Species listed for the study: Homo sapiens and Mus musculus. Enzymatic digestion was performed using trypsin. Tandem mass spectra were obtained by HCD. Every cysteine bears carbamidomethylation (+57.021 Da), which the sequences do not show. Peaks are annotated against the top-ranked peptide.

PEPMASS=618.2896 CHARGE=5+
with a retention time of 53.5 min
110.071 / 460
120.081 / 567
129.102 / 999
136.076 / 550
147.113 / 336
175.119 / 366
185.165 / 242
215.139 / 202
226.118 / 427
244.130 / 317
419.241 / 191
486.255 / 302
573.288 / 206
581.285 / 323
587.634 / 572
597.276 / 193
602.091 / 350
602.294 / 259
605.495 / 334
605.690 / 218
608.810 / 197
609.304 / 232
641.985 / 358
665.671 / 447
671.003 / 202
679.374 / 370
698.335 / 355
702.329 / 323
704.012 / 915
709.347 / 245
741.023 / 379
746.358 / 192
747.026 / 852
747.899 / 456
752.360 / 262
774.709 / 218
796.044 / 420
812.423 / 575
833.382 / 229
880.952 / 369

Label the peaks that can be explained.
ion	m/z
y1 +R	175.119
y3 +LM	419.241
y11^2	679.374
y12^2 +H	747.899
y13^2 +E	812.423
y14^2 +H	880.952
y14^3	587.634
y15^3 +Y	641.985
y16^3 +A	665.671
y17^3 +D	704.012
y18^3 +E	747.026
y19^3 +M[Oxidation]	796.044
b2 +DK	244.130
b4 +LE	486.255
b5 +S	573.288
b6 +E	702.329
b2-H2O	226.118
prec-CH4SO^5	605.495
H immonium	110.071
Y immonium	136.076
prec-CH4SO^5 M+1	605.690

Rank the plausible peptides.
* DKLESEM[Oxidation]EDAYHEHQANLLRQDLMR | 99%